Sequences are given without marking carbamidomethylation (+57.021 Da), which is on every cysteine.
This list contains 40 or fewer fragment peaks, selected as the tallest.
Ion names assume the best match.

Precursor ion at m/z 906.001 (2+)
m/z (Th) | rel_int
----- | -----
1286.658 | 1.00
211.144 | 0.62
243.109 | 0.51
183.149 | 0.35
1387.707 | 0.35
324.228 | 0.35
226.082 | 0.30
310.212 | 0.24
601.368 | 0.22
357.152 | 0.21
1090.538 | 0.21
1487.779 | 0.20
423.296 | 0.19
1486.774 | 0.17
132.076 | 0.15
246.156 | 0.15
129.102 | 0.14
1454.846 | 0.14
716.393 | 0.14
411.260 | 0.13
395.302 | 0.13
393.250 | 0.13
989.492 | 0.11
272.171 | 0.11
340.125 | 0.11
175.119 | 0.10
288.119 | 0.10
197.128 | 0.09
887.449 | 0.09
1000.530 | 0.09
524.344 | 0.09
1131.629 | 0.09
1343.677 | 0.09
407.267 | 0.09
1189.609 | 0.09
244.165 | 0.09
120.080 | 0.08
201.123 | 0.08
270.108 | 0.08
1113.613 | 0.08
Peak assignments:
1131.629: y10
1454.846: y13 +PII
243.109: b2 +NQ
357.152: b3 +N
1113.613: y10-18
226.082: b2-17
340.125: b3-17
Possible identities: {"NQNPIITLETADKQLL": 0.60}
Neutral mass: 1809.987 Da

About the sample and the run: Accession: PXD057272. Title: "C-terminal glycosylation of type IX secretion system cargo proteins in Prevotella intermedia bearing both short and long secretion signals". Taxonomy: Prevotella intermedia ATCC 25611 = DSM 20706. Sample conditions: strain: ATCC 25611; medium: brain-heart infusion and tryptic soy broth with hemin, vitamin K and cysteine; time: 24 h growth. Cleavage enzyme: trypsin. The instrument was Orbitrap Fusion Lumos.